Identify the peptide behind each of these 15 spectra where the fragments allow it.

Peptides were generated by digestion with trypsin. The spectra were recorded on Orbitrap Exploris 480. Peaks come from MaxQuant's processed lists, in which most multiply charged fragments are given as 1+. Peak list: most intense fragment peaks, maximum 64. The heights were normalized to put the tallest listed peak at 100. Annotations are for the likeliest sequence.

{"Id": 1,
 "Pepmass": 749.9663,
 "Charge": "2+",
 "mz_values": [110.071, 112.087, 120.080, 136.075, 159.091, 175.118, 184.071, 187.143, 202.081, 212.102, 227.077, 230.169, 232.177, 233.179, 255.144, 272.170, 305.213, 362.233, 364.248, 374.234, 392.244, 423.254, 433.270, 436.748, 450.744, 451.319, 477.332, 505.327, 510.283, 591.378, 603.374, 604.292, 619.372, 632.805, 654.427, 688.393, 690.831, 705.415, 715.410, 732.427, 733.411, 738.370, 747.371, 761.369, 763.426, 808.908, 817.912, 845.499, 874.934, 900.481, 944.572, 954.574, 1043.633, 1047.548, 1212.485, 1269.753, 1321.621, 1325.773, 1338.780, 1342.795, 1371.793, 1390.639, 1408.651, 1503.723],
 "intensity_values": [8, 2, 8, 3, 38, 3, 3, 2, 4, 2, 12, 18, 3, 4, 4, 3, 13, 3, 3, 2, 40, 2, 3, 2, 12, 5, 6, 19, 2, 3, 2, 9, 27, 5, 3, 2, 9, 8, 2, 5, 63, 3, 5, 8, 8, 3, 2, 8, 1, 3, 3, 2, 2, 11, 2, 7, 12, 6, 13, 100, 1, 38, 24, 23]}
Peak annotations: {"175.118": "y_1 +R", "272.170": "y_2 +P", "654.427": "y_6", "362.233": "b_1 +(+304.21)-G", "433.270": "b_2 +A", "603.374": "b_4 +LG", "845.499": "b_6 +LE", "944.572": "b_7 +V", "1043.633": "b_8 +V", "255.144": "y_2-NH3", "112.087": "imm(R-NH3)", "305.213": "cleaved tag"}
Sequence: (+304.21)-GALGLEVVLAPR [90%]
PTMs: a TMTpro tag on the N-terminus | Share of listed intensity explained: 8% | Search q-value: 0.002

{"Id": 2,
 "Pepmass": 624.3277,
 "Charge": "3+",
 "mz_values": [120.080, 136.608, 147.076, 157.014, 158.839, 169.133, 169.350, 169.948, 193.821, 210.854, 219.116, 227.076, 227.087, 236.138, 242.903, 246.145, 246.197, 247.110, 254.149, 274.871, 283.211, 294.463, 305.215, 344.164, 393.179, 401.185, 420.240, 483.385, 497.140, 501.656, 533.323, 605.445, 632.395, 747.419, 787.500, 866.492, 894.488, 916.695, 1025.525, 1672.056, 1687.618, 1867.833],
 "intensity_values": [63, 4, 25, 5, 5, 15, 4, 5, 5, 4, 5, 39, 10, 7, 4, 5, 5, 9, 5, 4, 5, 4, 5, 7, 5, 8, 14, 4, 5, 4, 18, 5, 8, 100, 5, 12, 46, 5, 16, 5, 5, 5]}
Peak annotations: {"147.076": "y_1 +Q", "246.145": "y_2 +V", "393.179": "y_3 +M(+15.99)", "420.240": "b_1 +(+304.21)-D", "533.323": "b_2 +L", "632.395": "b_3 +V", "747.419": "b_4 +D", "894.488": "b_5 +F", "1025.525": "b_6 +M", "866.492": "a_5", "219.116": "internal VM(+15.99)-CO", "247.110": "internal VM(+15.99)", "254.149": "internal GPV", "344.164": "internal PVM(+15.99)", "401.185": "internal GPVM(+15.99)", "120.080": "imm(F)", "305.215": "cleaved tag"}
Sequence: (+304.21)-DLVDFMISGPVM(+15.99)VQ [98%]
PTMs: a TMTpro tag on the N-terminus and oxidation on M12 | Share of listed intensity explained: 67% | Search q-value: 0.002

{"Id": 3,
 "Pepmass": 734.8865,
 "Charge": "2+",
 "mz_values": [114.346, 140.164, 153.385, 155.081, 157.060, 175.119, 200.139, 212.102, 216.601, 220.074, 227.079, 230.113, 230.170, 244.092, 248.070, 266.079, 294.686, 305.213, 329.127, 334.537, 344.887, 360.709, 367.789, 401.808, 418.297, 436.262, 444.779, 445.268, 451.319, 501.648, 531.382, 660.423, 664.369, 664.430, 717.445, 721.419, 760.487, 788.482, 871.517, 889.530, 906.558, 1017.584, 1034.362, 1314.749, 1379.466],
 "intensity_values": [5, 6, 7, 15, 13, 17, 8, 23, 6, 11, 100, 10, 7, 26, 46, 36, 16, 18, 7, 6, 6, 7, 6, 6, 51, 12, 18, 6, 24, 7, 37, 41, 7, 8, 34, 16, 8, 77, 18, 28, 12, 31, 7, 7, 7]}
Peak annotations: {"266.079": "y_2 +C(+57.02)S", "418.297": "b_1 +(+304.21)-L", "531.382": "b_2 +L", "660.423": "b_3 +E", "717.445": "b_4 +G", "788.482": "b_5 +A", "889.530": "b_6 +T", "1017.584": "b_7 +Q", "248.070": "y_2-H2O", "871.517": "b_6-H2O", "760.487": "a_5", "212.102": "internal TQ-H2O", "230.113": "internal TQ", "305.213": "cleaved tag"}
Sequence: (+304.21)-LLEGATQVSC(+57.02)S [99%]
PTMs: a TMTpro tag on the N-terminus and carbamidomethylation on C10 | Share of listed intensity explained: 53% | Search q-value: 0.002

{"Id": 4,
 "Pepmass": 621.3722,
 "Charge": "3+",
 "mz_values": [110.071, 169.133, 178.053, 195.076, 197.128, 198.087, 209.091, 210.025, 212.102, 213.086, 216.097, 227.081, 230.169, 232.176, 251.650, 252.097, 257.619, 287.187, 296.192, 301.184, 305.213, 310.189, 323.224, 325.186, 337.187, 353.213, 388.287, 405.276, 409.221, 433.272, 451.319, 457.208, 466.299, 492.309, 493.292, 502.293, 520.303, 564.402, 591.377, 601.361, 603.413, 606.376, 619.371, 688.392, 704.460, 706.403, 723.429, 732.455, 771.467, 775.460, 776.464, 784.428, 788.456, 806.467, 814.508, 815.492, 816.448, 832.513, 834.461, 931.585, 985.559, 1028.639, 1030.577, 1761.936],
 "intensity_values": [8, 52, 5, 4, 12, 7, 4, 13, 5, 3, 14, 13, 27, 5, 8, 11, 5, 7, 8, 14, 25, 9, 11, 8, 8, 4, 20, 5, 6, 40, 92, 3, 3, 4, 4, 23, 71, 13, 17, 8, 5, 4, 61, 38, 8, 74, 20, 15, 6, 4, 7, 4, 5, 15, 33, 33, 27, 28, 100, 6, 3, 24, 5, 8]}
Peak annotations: {"451.319": "y_1 +K(+304.21)", "564.402": "y_2 +L", "704.460": "y_4 +T(-18.01)G", "832.513": "y_5 +Q", "931.585": "y_6 +V", "466.299": "y_6^2", "1028.639": "y_7 +P", "433.272": "b_1 +(+304.21)-Q", "520.303": "b_2 +S", "619.371": "b_3 +V", "706.403": "b_4 +S", "834.461": "b_5 +Q", "1030.577": "b_7 +PV", "603.413": "y_3-H2O", "814.508": "y_5-H2O", "815.492": "y_5-NH3", "502.293": "b_2-H2O", "601.361": "b_3-H2O", "688.392": "b_4-H2O", "816.448": "b_5-H2O", "405.276": "a_1", "492.309": "a_2", "591.377": "a_3", "806.467": "a_5", "169.133": "internal PV-CO", "197.128": "internal PV", "198.087": "internal SQ-H2O", "212.102": "internal QT(-18.01)", "216.097": "internal SQ", "325.186": "internal QPV", "305.213": "cleaved tag"}
Sequence: (+304.21)-QSVSQPVQT(-18.01)GLK(+304.21) [75%]

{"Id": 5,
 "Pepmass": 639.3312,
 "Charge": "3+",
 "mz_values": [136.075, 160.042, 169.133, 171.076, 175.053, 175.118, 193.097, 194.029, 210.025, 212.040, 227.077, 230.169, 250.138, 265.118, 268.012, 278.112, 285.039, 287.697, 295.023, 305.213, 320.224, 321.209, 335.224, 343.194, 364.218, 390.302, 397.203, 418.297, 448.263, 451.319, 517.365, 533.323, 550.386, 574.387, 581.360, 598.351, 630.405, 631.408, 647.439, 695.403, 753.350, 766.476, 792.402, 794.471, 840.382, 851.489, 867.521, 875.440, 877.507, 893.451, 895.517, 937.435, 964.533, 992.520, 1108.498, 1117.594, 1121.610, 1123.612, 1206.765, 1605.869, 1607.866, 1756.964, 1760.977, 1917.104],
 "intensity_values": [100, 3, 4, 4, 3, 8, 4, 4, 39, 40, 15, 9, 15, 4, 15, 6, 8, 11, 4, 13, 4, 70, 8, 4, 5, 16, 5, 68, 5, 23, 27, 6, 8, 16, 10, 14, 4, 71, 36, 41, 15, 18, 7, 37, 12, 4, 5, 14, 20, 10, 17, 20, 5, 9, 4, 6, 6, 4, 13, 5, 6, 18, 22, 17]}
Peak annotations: {"175.118": "y_1 +R", "753.350": "y_6", "840.382": "y_7 +S", "937.435": "y_8 +P", "1108.498": "y_10 +GN", "418.297": "b_1 +(+304.21)-I", "581.360": "b_2 +Y", "695.403": "b_3 +N", "390.302": "a_1", "136.075": "imm(Y)", "305.213": "cleaved tag"}
Sequence: (+304.21)-IYNIGNPSNN(+0.98)YSVR [50%]; alternatively (+304.21)-IYNIGNPSN(+0.98)NYSVR [40%]
The doubt is over which residue is modified.

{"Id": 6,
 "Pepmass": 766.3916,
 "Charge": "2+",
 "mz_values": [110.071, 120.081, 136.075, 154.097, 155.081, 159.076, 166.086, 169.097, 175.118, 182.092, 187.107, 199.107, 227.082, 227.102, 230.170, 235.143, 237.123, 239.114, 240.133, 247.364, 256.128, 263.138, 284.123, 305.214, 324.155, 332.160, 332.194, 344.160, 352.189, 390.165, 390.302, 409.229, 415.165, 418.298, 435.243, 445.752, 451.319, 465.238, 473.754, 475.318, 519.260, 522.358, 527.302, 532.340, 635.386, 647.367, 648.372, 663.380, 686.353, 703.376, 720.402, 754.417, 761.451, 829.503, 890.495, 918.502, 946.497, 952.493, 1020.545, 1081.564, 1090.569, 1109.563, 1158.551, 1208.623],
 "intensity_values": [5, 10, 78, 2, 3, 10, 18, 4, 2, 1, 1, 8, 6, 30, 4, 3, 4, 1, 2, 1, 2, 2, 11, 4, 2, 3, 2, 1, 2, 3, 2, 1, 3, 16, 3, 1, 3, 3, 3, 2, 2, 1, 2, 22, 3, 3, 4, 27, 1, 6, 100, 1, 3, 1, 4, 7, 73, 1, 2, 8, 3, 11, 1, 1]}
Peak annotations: {"166.086": "y_1 +F", "237.123": "y_2 +A", "324.155": "y_3 +S", "418.298": "b_1 +(+304.21)-L", "532.340": "b_2 +N", "663.380": "b_3 +M", "720.402": "b_4 +G", "946.497": "b_6 +PE", "1109.563": "b_7 +Y", "1208.623": "b_8 +V", "703.376": "b_4-NH3", "390.302": "a_1", "635.386": "a_3", "918.502": "a_6", "1081.564": "a_7", "155.081": "internal GP", "159.076": "internal SA", "169.097": "internal VS-H2O", "187.107": "internal VS", "199.107": "internal PE-CO", "227.102": "internal PE", "235.143": "internal YV-CO", "263.138": "internal YV", "284.123": "internal GPE", "390.165": "internal PEY", "415.165": "internal MGPE", "120.081": "imm(F)", "136.075": "imm(Y)", "305.214": "cleaved tag"}
Sequence: (+304.21)-LNMGPEYVSAF [99%]
PTMs: a TMTpro tag on the N-terminus | Share of listed intensity explained: 85% | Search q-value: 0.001

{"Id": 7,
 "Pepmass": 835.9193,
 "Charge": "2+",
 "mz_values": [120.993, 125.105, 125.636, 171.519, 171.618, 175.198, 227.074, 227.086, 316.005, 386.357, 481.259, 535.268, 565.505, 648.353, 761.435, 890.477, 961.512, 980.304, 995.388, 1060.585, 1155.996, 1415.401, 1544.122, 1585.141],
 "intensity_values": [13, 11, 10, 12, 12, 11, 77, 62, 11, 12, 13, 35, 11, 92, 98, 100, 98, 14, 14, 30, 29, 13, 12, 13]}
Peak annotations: {"535.268": "b_2 +(+304.21)-DD", "648.353": "b_3 +I", "761.435": "b_4 +L", "890.477": "b_5 +E", "961.512": "b_6 +A", "1060.585": "b_7 +V"}
Sequence: (+304.21)-DDILEAVGAM(+15.99)SVM [95%]; alternatively (+304.21)-DDILEAVGAMSVM(+15.99) [5%]
The doubt is over which residue is modified.
PTMs: a TMTpro tag on the N-terminus and oxidation on M10 | Share of listed intensity explained: 56% | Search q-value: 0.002

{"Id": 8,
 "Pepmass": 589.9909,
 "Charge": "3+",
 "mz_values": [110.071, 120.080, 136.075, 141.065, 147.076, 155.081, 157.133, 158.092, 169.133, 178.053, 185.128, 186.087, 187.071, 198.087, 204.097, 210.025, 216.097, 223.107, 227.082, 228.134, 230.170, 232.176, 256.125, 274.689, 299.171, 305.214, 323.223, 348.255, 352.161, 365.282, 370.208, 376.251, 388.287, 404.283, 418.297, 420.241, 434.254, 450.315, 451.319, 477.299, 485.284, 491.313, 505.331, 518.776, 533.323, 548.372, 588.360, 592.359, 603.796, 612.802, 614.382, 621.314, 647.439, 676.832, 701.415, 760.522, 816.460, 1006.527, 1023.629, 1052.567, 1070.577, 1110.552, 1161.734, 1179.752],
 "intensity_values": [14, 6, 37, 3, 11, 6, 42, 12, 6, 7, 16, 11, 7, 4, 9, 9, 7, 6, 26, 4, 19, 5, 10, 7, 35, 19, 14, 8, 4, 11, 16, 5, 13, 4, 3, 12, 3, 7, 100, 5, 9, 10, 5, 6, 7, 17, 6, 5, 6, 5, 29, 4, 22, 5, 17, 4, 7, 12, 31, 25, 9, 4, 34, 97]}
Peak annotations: {"451.319": "y_1 +K(+304.21)", "614.382": "y_2 +Y", "701.415": "y_3 +S", "1070.577": "y_7", "185.128": "b_2 +AL", "299.171": "b_3 +N", "370.208": "b_4 +A", "1052.567": "y_7-H2O", "157.133": "a_2", "136.075": "imm(Y)", "305.214": "cleaved tag"}
Sequence: ALNAITNPGTNSYK(+304.21) [50%]; alternatively ALNALTNPGTNSYK(+304.21) [50%]
These differ only by I and L, which have the same mass.

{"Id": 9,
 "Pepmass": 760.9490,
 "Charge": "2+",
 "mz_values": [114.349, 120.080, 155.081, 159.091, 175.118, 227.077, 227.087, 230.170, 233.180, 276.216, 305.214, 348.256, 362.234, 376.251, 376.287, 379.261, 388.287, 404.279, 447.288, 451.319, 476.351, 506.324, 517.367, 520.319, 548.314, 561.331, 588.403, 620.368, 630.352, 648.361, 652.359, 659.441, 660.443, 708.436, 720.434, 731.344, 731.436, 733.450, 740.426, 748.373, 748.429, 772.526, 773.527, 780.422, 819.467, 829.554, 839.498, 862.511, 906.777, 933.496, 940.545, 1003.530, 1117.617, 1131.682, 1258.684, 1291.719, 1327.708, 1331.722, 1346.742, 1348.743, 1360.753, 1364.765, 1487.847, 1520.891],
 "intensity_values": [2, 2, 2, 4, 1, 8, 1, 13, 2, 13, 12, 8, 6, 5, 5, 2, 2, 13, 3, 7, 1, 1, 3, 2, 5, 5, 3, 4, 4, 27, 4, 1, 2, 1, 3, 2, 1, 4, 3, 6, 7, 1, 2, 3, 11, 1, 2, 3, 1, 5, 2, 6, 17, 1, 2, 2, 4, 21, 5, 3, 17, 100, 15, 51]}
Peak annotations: {"175.118": "y_1 +R", "748.373": "y_8", "1003.530": "y_11 +AAI", "404.279": "b_1 +(+304.21)-V", "517.367": "b_2 +L", "588.403": "b_3 +A", "659.441": "b_4 +A", "772.526": "b_5 +I", "829.554": "b_6 +G", "731.344": "y_8-NH3", "376.287": "a_1", "120.080": "imm(F)", "305.214": "cleaved tag", "660.443": "b_4 13C", "773.527": "b_5 13C"}
Sequence: (+304.21)-VLAAIGPGFAGSR as its M+1 isotope [80%]

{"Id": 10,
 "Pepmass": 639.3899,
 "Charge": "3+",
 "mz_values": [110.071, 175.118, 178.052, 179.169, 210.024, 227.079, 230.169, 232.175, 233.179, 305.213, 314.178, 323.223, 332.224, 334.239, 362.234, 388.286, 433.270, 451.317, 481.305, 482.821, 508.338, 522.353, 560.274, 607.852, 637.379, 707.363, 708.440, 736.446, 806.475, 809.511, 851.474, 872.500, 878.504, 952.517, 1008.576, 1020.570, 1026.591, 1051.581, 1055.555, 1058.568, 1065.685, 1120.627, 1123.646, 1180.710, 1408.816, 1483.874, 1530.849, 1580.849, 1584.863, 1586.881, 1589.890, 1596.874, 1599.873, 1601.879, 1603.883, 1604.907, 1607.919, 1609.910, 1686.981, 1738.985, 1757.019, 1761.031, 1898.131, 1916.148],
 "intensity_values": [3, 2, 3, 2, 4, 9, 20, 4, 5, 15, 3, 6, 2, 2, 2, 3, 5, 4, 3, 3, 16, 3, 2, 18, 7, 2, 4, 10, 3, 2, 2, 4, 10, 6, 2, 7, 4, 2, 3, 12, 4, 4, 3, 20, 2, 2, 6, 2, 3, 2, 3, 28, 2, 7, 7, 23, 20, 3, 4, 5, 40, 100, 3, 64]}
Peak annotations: {"451.317": "y_1 +K(+304.21)", "508.338": "y_2 +G", "637.379": "y_3 +E", "736.446": "y_4 +V", "851.474": "y_5 +D", "1065.685": "b_4", "1180.710": "b_5 +D", "1408.816": "b_7 +VE", "1916.148": "precursor", "305.213": "cleaved tag"}
Sequence: K(+304.21)K(+304.21)AEDVEGK(+304.21) [75%]; alternatively (+304.21)-KK(+304.21)AEDVEGK(+304.21) [15%]
The doubt is over which residue is modified.

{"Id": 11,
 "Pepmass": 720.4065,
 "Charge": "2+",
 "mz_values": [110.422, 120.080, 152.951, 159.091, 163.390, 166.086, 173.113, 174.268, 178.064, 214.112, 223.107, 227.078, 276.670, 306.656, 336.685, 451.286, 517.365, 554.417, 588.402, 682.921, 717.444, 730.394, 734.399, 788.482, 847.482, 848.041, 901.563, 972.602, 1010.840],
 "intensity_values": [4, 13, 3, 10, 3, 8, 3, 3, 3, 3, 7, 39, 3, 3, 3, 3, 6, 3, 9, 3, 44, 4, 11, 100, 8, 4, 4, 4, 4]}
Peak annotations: {"166.086": "y_1 +F", "223.107": "y_2 +G", "517.365": "b_2 +(+304.21)-VL", "588.402": "b_3 +A", "717.444": "b_4 +E", "788.482": "b_5 +A", "901.563": "b_6 +I", "972.602": "b_7 +A", "120.080": "imm(F)"}
Sequence: (+304.21)-VLAEAIAASSGF [99%]
PTMs: a TMTpro tag on the N-terminus | Share of listed intensity explained: 62% | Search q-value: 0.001

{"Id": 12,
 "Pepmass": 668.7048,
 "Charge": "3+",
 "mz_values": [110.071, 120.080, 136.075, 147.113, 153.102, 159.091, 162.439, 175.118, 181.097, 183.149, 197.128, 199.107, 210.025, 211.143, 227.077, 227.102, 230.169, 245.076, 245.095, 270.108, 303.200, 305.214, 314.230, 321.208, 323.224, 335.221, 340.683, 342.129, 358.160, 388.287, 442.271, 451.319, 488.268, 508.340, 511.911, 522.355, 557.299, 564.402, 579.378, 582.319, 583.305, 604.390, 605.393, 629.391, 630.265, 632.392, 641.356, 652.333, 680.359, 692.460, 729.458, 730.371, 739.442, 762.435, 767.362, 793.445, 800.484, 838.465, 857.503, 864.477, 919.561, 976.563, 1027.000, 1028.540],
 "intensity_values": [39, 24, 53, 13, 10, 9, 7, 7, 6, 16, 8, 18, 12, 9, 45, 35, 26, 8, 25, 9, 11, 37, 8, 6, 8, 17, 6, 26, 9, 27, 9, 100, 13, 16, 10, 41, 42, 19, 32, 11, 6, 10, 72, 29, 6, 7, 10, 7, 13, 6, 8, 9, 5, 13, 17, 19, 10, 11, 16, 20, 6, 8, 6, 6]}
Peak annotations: {"451.319": "y_1 +K(+304.21)", "522.355": "y_2 +A", "976.563": "y_6", "680.359": "b_3 +(+304.21)-M(+15.99)LD", "793.445": "b_4 +L", "864.477": "b_5 +A", "800.484": "b_5-CH4SO", "342.129": "internal PED", "358.160": "internal EDI", "136.075": "imm(Y)", "305.214": "cleaved tag"}
Sequence: (+304.21)-M(+15.99)LDLAYPEDIAK(+304.21) as its M+1 isotope [99%]
PTMs: a TMTpro tag on the N-terminus, oxidation on M1 and a TMTpro tag on K12 | Share of listed intensity explained: 29%

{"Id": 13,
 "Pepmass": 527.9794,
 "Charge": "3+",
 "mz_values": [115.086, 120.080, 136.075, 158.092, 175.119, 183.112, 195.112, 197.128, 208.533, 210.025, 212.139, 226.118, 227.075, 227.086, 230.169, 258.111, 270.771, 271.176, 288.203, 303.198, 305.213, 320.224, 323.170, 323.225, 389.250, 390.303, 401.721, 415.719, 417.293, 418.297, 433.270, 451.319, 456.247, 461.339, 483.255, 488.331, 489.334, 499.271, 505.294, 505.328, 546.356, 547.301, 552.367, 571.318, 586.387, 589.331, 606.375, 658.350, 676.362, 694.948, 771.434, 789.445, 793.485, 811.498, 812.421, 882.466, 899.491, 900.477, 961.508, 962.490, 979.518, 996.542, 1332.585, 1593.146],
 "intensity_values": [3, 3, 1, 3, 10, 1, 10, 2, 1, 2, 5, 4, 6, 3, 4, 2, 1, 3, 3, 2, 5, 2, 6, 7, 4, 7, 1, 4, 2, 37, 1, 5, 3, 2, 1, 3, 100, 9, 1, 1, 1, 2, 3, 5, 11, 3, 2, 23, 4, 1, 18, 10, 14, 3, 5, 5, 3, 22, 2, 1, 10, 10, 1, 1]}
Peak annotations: -
Sequence: none found

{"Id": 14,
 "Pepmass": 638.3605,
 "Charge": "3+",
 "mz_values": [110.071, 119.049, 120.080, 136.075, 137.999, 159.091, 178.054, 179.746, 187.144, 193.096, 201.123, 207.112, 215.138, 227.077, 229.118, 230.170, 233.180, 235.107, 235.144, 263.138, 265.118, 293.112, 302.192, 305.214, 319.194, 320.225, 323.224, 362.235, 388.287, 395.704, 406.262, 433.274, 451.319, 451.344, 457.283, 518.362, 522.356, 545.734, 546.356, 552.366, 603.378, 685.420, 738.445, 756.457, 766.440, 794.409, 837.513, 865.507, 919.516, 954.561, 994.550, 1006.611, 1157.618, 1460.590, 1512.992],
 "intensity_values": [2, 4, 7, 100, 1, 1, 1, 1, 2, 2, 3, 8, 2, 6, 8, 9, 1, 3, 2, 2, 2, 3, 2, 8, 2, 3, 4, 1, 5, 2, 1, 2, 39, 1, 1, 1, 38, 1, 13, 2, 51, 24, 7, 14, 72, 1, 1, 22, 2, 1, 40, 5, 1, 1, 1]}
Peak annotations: {"451.319": "y_1 +K(+304.21)", "522.356": "y_2 +A", "685.420": "y_3 +Y", "756.457": "y_4 +A", "919.516": "y_5 +Y", "362.235": "b_1 +(+304.21)-G", "433.274": "b_2 +A", "546.356": "b_3 +I", "603.378": "b_4 +G", "766.440": "b_5 +Y", "865.507": "b_6 +V", "994.550": "b_7 +E", "1157.618": "b_8 +Y", "738.445": "y_4-H2O", "518.362": "a_3", "837.513": "a_6", "201.123": "internal VE-CO", "207.112": "internal YA-CO", "229.118": "internal VE", "235.107": "internal YA", "235.144": "internal YV-CO", "263.138": "internal YV", "265.118": "internal EY-CO", "293.112": "internal EY", "136.075": "imm(Y)", "305.214": "cleaved tag"}
Sequence: (+304.21)-GAIGYVEYAYAK(+304.21) [99%]
PTMs: a TMTpro tag on the N-terminus and a TMTpro tag on K12 | Share of listed intensity explained: 87% | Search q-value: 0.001

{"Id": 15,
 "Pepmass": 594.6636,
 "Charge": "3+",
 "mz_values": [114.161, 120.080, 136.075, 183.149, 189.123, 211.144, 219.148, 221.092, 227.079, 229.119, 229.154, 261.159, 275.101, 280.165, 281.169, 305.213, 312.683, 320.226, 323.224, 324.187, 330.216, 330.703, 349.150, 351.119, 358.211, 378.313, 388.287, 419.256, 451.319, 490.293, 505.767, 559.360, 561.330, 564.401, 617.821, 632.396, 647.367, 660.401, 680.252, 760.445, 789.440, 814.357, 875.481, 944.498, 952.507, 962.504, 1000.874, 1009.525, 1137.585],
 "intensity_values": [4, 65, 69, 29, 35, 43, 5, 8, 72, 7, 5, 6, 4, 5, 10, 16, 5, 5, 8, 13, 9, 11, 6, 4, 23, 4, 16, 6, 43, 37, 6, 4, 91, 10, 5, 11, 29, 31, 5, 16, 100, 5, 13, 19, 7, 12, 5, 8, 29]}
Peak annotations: {"189.123": "y_2 +IG", "490.293": "b_2 +(+304.21)-GQ", "561.330": "b_3 +A", "660.401": "b_4 +V", "789.440": "b_5 +E", "952.507": "b_6 +Y", "1009.525": "b_7 +G", "1137.585": "b_8 +Q", "183.149": "internal PL-CO", "211.144": "internal PL", "221.092": "internal YG", "229.119": "internal VE", "261.159": "internal LF", "349.150": "internal YGQ", "358.211": "internal PLF", "120.080": "imm(F)", "136.075": "imm(Y)", "305.213": "cleaved tag"}
Sequence: (+304.21)-GQAVEYGQPLFVIG [99%]
PTMs: a TMTpro tag on the N-terminus | Share of listed intensity explained: 62% | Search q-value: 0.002